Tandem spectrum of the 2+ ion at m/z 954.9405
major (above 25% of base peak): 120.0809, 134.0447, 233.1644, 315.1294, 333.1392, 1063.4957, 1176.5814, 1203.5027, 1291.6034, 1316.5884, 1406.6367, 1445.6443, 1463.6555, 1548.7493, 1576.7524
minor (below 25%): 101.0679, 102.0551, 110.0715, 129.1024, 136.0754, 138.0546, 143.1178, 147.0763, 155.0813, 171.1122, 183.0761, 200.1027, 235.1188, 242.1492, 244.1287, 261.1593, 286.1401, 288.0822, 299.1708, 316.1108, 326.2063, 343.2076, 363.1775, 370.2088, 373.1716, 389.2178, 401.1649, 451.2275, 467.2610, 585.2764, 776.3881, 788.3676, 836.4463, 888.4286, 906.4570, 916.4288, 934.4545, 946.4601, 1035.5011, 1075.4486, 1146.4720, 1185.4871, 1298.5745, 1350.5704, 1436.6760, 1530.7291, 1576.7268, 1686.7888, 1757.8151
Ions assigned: y1 at 134.0447 | y3 at 333.1392 | b2 at 261.1593 | b3 at 389.2178 | b6 at 776.3881 | b8 at 934.4545 | b9 at 1063.4957 | b10 at 1176.5814 | b11 at 1291.6034 | b12 at 1406.6367 | b13 at 1463.6555 | b14 at 1576.7524 | b16^2 at 888.4286 | y3-H2O at 315.1294 | y3-NH3 at 316.1108 | b13-H2O at 1445.6443 | b15-H2O at 1686.7888 | b16-H2O at 1757.8151 | a2 at 233.1644 | a8 at 906.4570 | a9 at 1035.5011 | a14 at 1548.7493 | int(GI-CO) at 143.1178 | int(GI) at 171.1122 | int(QA) at 200.1027 | int(IQ) at 242.1492 | int(DGI) at 286.1401 | int(DDG) at 288.0822 | int(GIQ) at 299.1708 | int(GIQA) at 370.2088 | int(LDDG) at 401.1649 | Imm-E at 102.0551 | Imm-F at 120.0809
Putative peptide: FIQAC(cam)RGTELDDGIQAD - 99%
Mods: carbamidomethylation on C5
Molecular formula: C79H125N23O30S
Calculated monoisotopic mass: 1907.8683 Da
Mass error: -1.0 ppm
Intensity explained: 71%
Cleavages seen: 11 of 16
Protein's organism: Mus musculus
Precursor neutral mass: 1907.866 Da
Order taken from the database: F1-I2, A4-R6, G7-T8, Q15-A16

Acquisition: The sample material stems from Mus musculus. FACS-sorted cells or tissue homogenised in 6 M guanidine HCl, 80% acetonitrile precipitation, HLB µElution SPE, reduction and alkylation; nano-flow LC-MS/MS on Q Exactive Plus, data-dependent acquisition, PEAKS identification. Peptides analyzed as is, no protease digest.